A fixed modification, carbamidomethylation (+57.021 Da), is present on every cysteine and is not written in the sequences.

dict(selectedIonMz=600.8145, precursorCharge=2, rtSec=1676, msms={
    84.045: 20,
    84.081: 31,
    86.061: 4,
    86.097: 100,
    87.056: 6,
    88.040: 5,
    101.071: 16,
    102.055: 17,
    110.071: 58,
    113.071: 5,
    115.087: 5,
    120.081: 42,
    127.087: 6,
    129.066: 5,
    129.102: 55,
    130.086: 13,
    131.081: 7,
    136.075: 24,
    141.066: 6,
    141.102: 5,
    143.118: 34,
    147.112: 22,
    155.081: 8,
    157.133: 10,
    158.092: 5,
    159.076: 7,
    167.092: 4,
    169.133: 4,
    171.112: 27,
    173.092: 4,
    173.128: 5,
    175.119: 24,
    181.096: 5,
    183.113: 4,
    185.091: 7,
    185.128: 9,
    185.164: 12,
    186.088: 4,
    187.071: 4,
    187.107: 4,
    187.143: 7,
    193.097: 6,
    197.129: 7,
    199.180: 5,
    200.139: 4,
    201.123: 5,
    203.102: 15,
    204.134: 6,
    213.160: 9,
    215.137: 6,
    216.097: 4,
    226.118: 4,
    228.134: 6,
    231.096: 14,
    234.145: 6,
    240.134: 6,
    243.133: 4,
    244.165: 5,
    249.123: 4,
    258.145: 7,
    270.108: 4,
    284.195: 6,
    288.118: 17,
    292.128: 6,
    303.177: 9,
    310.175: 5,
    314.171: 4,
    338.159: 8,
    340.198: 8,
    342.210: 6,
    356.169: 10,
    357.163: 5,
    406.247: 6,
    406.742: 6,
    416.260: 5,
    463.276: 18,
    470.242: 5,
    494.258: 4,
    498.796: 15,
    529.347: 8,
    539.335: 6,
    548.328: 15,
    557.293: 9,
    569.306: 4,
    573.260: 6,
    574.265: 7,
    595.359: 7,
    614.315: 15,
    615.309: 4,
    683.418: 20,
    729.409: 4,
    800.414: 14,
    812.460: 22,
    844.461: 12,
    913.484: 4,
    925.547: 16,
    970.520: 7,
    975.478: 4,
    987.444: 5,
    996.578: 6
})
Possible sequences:
- TEGISVGPPESK, 75%
Neutral mass: 1199.614 Da
Peak identities:
m/z 84.045: Imm-E-H2O
m/z 84.081: Imm-K-NH3
m/z 86.097: Imm-L/I
m/z 102.055: Imm-E
m/z 129.102: y1-H2O+
m/z 130.086: y1-NH3+
m/z 147.112: y1+
m/z 203.102: a2+
m/z 231.096: b2+
m/z 234.145: y2+
m/z 240.134: internal GIS-H2O
m/z 258.145: internal GIS
m/z 270.108: b3-H2O+
m/z 288.118: b3+
m/z 557.293: y5+
m/z 614.315: y6+
m/z 800.414: y8+
m/z 970.520: y10+

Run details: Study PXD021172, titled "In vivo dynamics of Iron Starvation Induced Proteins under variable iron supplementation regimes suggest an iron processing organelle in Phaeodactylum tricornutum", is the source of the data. Origin (species): Phaeodactylum tricornutum. Experimental condition: material: cells. The proteins were cleaved with trypsin. Note that the instrument was Q Exactive Plus.